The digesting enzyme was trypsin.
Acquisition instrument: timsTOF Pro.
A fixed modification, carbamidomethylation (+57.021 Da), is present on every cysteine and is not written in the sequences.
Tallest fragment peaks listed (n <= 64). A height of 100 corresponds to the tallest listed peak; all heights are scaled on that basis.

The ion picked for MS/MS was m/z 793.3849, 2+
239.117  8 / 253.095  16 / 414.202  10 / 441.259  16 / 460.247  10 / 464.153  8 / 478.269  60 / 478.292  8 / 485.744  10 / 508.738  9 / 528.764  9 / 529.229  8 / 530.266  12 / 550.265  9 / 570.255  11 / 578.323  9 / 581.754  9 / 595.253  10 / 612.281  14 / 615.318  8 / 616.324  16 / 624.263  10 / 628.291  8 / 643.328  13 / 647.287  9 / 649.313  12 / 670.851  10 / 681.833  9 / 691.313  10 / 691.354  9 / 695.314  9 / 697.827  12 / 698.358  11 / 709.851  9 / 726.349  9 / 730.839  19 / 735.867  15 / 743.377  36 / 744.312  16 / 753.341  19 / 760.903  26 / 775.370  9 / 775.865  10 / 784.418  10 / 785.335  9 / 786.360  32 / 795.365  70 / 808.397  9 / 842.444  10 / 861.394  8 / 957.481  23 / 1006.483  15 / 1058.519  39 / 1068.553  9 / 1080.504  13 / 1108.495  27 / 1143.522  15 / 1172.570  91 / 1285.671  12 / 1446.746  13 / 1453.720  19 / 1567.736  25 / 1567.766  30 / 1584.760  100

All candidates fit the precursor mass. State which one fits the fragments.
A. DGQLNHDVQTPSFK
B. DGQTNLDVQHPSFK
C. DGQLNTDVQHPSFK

C.

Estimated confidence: 99%
Ion assignments:
mz,ion
1172.570,y_10
478.269,y_4
1058.519,y_9
743.377,y_6
1108.495,b_10
957.481,y_8
1453.720,y_13-17
744.312,b_7
735.867,y_13(2+)
643.328,y_11(2+)
1080.504,a_10
1285.671,y_11
698.358,y_12-18(2+)
414.202,b_4
460.247,y_4-18
842.444,y_7
726.349,y_6-17
615.318,y_5